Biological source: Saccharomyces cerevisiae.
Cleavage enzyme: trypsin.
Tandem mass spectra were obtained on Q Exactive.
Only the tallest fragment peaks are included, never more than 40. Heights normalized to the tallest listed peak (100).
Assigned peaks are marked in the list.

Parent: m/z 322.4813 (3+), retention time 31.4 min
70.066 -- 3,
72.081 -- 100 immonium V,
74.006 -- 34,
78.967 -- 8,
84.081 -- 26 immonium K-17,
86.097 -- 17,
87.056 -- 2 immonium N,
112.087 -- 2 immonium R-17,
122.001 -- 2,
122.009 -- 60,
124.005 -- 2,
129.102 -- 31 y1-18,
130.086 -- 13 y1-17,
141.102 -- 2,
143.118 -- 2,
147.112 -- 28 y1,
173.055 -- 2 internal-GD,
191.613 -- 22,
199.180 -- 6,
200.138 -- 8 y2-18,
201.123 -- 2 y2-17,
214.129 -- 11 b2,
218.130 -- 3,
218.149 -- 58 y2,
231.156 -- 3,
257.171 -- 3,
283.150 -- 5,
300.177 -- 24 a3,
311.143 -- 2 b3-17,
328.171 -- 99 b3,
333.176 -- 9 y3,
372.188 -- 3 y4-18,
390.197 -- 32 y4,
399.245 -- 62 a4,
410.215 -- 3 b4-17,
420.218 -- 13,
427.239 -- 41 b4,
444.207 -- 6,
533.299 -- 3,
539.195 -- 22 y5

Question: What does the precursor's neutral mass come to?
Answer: Neutral mass = 3 × (m/z − 1.00728) = 964.422 Da.

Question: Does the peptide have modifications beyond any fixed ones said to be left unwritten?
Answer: The answer is yes: methylthio (MMTS) blocking on C5.

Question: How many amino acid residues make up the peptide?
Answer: 9 residues long.

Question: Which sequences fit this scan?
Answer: RGNVC(+45.99)GDAK
Confidence: 0.99

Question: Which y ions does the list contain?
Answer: y1, y2, y3, y4 and y5.

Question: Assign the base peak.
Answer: Identity of m/z 72.081: immonium V - the immonium ion of valine.